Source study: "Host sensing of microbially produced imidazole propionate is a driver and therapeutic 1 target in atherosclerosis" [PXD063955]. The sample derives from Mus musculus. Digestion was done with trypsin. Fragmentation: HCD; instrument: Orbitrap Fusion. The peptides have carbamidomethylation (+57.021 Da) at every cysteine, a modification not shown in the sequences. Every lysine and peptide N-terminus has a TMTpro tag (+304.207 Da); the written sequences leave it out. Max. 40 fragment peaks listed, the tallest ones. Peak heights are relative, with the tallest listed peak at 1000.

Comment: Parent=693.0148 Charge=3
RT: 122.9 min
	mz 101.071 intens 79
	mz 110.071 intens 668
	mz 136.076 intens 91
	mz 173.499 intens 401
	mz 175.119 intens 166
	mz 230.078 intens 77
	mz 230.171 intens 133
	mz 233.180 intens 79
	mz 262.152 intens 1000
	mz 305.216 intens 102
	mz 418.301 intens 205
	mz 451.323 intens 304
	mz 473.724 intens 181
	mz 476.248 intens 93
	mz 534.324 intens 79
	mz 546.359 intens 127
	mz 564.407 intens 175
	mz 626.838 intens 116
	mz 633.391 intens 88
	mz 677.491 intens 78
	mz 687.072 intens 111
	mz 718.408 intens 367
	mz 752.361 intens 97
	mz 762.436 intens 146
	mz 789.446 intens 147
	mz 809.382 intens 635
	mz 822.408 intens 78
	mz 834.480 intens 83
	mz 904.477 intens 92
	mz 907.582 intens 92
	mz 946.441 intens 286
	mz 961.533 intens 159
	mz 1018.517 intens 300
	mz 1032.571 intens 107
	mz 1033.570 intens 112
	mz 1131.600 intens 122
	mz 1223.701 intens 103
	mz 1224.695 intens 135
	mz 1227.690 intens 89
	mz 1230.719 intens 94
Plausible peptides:
1. LQGDAN[Deamidated]NLHGFEVDSR | favoured, 80%
2. LQGDANN[Deamidated]LHGFEVDSR | outside chance, 15%
Localization is not certain.
Ions assigned, taking the likeliest candidate: Imm-Q (101.071); Imm-H (110.071); y1 (175.119); int(N[Deamidated]N) (230.078); y2 (262.152); tag ion (305.216); b1 (418.301); y8^2 (473.724); y4 (476.248); b2 (546.359); b4 (718.408); y6 (752.361); b5 (789.446); y7 (809.382); b6 (904.477); y8 (946.441); b7 (1018.517); b8 (1131.600)